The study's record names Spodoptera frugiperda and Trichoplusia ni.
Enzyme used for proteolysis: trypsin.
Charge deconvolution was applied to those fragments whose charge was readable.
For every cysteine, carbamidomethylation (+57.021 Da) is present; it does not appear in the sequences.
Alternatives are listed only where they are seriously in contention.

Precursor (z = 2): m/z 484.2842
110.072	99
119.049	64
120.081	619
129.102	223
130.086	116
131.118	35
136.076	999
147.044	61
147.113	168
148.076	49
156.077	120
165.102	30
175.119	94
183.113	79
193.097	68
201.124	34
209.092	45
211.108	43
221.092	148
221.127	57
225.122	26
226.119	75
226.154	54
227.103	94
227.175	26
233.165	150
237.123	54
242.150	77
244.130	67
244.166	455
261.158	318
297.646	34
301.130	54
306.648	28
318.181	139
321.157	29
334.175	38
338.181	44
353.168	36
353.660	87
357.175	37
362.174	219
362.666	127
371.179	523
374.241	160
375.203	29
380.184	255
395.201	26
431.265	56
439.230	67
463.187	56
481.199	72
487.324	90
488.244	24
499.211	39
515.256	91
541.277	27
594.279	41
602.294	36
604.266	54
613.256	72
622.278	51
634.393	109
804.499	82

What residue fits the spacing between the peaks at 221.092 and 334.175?
Difference 113.083, in line with leucine or isoleucine (L/I) (residue mass 113.084).

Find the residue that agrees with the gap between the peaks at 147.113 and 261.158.
Subtraction gives 114.045, which matches the residue mass of asparagine (N) (114.043).

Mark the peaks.
147.11 y1 +K, 261.16 y2 +N, 374.24 y3 +L, 487.32 y4 +L, 244.17 y4^2+, 634.39 y5 +F, 804.50 y7 +GL, 221.09 b2 +YG, 334.18 b3 +L, 129.10 y1-H2O, 130.09 y1-NH3, 244.13 y2-NH3, 193.10 a2, 227.18 int(LL), 318.18 int(GLF), 431.27 int(GLFL), 120.08 immonium F, 136.08 immonium Y

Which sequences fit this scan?
- YGLFLLNK: 0.99

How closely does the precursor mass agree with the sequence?
The m/z should be 484.2842 in theory, so the error is 0.0 ppm.

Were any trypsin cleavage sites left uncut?
The peptide contains none.